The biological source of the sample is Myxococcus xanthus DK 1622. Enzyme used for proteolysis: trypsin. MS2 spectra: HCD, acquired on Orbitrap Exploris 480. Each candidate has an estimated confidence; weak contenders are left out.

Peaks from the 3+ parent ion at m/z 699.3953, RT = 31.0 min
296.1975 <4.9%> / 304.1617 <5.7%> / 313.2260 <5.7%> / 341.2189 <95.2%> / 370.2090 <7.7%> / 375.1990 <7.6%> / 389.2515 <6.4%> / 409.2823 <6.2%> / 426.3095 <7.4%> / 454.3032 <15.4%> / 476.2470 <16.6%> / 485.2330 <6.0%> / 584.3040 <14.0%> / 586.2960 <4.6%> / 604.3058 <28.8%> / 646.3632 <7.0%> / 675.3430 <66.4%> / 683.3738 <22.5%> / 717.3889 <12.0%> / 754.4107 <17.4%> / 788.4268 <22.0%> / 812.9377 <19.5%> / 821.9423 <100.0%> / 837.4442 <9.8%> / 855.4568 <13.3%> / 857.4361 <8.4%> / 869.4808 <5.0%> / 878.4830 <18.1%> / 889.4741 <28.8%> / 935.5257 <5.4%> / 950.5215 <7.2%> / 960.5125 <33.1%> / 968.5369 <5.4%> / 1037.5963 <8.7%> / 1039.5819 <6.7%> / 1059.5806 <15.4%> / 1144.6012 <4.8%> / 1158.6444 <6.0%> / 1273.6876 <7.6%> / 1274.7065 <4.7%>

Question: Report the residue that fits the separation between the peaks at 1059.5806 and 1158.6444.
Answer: Peak-to-peak difference 99.0638; matches valine (V), residue mass 99.0684.

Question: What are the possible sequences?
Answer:
1. LNIIPGSKDVVATLAQTAER, probability 0.99

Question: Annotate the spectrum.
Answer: y2 = 304.1617; a3 = 313.2260; b3 = 341.2189; PGSK internal = 370.2090; y3 = 375.1990; a4 = 426.3095; b4 = 454.3032; y4 = 476.2470; PGSKD internal = 485.2330; PGSKDV internal = 584.3040; y5-H2O = 586.2960; y5 = 604.3058; b13-NH3++ = 646.3632; y6 = 675.3430; y7 = 788.4268; y16-H2O++ = 812.9377; y16++ = 821.9423; y17-H2O++ = 869.4808; y17++ = 878.4830; y8 = 889.4741; y9 = 960.5125; b10 = 1037.5963; y10 = 1059.5806; y11 = 1158.6444; y12 = 1273.6876

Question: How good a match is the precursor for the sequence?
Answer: Calculation gives m/z 699.3952, hence an error of +0.2 ppm.

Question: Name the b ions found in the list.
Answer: b3, b4 and b10.